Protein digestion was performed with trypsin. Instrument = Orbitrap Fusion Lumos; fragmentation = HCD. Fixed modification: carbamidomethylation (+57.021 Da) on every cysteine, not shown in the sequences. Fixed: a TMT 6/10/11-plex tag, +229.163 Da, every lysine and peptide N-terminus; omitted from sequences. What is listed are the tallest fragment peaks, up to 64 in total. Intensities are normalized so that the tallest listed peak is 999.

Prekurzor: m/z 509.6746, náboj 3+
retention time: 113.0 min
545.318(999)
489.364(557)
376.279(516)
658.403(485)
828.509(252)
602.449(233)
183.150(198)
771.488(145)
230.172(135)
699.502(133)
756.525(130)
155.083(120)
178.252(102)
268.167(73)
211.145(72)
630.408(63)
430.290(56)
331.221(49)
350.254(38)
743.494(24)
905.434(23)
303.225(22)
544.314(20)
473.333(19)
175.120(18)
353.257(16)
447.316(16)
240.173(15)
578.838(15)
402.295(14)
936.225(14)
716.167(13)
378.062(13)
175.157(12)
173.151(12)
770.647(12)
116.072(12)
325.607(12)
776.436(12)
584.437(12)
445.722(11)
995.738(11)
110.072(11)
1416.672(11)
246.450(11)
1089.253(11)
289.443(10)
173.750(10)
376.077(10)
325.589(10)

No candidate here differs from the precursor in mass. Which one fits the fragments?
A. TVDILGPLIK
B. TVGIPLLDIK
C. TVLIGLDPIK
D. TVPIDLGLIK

The answer is A. Matches among the b and y ions: 12 for A, 4 for B, 4 for C and 5 for D.

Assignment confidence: 0.99
Ion assignments:
376.279 y1
489.364 y2
602.449 y3
699.502 y4
350.254 y4++
756.525 y5
331.221 b1
430.290 b2
545.318 b3
658.403 b4
771.488 b5
828.509 b6
584.437 y3-H2O
303.225 a1
402.295 a2
630.408 a4
743.494 a5
155.083 int(GP)
183.150 int(PL-CO)
211.145 int(PL)
268.167 int(LGP)
230.172 tag ion